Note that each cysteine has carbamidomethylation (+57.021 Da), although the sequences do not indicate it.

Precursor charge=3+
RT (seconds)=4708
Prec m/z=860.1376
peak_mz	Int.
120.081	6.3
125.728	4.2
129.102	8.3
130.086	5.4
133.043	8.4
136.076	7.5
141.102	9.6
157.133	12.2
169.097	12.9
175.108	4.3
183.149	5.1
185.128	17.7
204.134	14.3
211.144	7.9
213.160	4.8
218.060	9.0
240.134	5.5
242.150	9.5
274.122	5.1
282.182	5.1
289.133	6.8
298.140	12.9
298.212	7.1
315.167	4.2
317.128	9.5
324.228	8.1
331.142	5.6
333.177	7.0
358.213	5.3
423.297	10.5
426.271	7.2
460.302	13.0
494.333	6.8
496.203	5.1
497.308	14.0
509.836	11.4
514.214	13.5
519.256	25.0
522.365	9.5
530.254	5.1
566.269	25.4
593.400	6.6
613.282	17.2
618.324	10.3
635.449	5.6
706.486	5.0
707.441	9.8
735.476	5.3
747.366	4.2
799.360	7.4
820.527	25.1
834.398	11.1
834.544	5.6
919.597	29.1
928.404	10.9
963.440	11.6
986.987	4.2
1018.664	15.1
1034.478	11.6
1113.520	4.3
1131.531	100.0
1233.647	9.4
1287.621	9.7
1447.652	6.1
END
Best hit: ALLQAPLIVVLCGVPAESEVWEGK (0.99)
Modifications: only the fixed ones
Precursor mass error: +1.3 ppm
Share of listed intensity explained: 81%
Bond coverage: 19 of 23
Precursor neutral mass: 2577.391 Da
Residues the ladder does not order: A1-L2, P6-L7, G13-V14, G23-K24
Fragment annotation: 129.102 [y1-18] | 130.086 [y1-17] | 133.043 [immonium C(cam)] | 141.102 [internal AP-28] | 157.133 [a2] | 169.097 [internal AP] | 183.149 [internal PL-28] | 185.128 [b2] | 204.134 [y2] | 211.144 [internal PL] | 213.160 [internal IV] | 218.060 [internal CG] | 242.150 [internal LQ] | 274.122 [internal LC] | 282.182 [internal APL] | 298.140 [internal PAE] | 298.212 [b3] | 315.167 [y3-18] | 317.128 [internal CGV] | 324.228 [internal PLI] | 331.142 [internal LCG] | 333.177 [y3] | 423.297 [internal PLIV] | 426.271 [b4] | 497.308 [b5] | 514.214 [internal PAESE] | 519.256 [y4] | 522.365 [internal PLIVV] | 566.269 [y10^2+] | 613.282 [internal PAESEV] | 618.324 [y5] | 635.449 [internal PLIVVL] | 707.441 [b7] | 747.366 [y6] | 820.527 [b8] | 834.398 [y7] | 919.597 [b9] | 963.440 [y8] | 1018.664 [b10] | 1034.478 [y9] | 1113.520 [y10-18] | 1131.531 [y10] | 1287.621 [y12] | 1447.652 [y13]

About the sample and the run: Digestion of the proteins employed trypsin. The measurements used Orbitrap Exploris 480 as the mass spectrometer and HCD for fragmentation.